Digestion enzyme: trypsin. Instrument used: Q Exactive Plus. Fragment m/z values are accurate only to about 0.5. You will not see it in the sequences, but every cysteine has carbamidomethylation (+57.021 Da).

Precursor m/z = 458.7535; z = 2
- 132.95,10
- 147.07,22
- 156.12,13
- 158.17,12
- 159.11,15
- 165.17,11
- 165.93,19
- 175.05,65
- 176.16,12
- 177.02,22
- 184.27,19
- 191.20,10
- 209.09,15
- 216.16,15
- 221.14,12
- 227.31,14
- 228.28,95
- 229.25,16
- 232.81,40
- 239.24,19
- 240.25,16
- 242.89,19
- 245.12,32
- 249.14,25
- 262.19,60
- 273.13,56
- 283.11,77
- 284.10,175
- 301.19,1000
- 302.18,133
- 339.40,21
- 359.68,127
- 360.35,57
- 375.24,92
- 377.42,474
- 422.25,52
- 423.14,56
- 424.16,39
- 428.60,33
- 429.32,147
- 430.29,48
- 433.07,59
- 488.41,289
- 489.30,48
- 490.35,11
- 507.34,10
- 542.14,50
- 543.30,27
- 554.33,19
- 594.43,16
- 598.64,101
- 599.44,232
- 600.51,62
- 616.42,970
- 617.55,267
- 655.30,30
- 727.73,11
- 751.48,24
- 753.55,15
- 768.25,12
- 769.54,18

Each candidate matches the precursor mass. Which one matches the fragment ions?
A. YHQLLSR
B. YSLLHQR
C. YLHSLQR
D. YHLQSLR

A: YHQLLSR.

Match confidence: confident, 99%
Assigned peaks: 175.05 (y1); 245.12 (y2-NH3); 262.19 (y2); 273.13 (a2); 283.11 (b2-H2O); 284.10 (b2-NH3); 301.19 (b2); 375.24 (y3); 377.42 (y6 2+); 429.32 (b3); 430.29 (b3 iso1); 488.41 (y4); 489.30 (y4 iso1); 599.44 (y5-NH3); 600.51 (y5-NH3 iso1); 616.42 (y5); 617.55 (y5 iso1); 655.30 (b5)